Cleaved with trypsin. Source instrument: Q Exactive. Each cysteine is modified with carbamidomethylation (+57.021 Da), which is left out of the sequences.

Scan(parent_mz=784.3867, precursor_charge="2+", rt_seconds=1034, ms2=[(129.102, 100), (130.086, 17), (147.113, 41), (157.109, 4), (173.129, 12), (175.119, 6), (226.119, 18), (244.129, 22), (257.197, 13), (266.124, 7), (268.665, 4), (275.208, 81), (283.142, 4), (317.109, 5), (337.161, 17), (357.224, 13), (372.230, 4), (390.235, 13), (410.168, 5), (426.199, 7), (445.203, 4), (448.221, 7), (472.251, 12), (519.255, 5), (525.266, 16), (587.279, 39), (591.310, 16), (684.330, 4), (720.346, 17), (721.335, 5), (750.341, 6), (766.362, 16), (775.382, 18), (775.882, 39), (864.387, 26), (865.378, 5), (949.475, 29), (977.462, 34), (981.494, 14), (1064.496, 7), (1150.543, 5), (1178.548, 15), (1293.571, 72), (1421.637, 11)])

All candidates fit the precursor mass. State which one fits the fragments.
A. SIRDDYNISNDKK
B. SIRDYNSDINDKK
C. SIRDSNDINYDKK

A
Tally of matched b and y ions: 15 for A, 9 for B and 10 for C.

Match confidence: almost certain, 99%
Peak assignments: 129.10 [y_1-H2O]; 130.09 [y_1-NH3]; 147.11 [y_1]; 173.13 [a_2]; 244.13 [internal-DK]; 257.20 [y_2-H2O]; 275.21 [y_2]; 317.11 [internal-SND]; 357.22 [b_3]; 390.24 [y_3]; 445.20 [internal-SNDK]; 472.25 [b_4]; 587.28 [b_5]; 591.31 [y_5]; 684.33 [y_11²⁺]; 750.34 [b_6]; 775.38 [precursor-H2O²⁺]; 775.88 [precursor-NH3²⁺]; 864.39 [b_7]; 949.48 [a_8]; 977.46 [b_8]; 981.49 [y_8]; 1064.50 [b_9]; 1150.54 [a_10]; 1178.55 [b_10]; 1293.57 [b_11]